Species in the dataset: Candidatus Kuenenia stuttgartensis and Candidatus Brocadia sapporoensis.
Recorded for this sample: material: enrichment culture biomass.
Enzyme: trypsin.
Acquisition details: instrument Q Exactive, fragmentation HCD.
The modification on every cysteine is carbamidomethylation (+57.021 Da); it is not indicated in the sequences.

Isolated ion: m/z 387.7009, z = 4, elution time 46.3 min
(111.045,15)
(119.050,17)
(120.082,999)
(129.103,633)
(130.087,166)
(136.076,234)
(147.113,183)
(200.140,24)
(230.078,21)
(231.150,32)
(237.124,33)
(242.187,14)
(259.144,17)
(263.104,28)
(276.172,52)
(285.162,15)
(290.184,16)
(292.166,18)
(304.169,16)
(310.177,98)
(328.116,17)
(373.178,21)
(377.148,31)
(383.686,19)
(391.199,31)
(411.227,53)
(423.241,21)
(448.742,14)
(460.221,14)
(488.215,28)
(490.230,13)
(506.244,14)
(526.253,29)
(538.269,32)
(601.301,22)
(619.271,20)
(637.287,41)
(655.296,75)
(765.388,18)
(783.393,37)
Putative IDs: {"FKFDNLKEDTYK": "99%"}
PTMs: none | Chemical formula: C72H106N16O22 | Calculated monoisotopic mass: 1546.7668 Da | Precursor mass error: +5.0 ppm | Matched intensity: 90% | Cleavages seen: 10 of 11 | Neutral mass: 1546.774 Da | Residues whose order the peaks leave open: F1-K2
Fragment matches: 120.082 Imm-F, 129.103 y1-18, 130.087 y1-17, 136.076 Imm-Y, 147.113 y1, 230.078 internal-DN, 242.187 internal-LK, 259.144 b2-17, 263.104 internal-FD, 276.172 b2, 292.166 y2-18, 310.177 y2, 377.148 internal-FDN, 383.686 y6-17(2+), 391.199 internal-KFD, 411.227 y3, 423.241 b3, 448.742 y7(2+), 490.230 internal-FDNL, 526.253 y4, 538.269 b4, 637.287 y5-18, 655.296 y5, 783.393 y6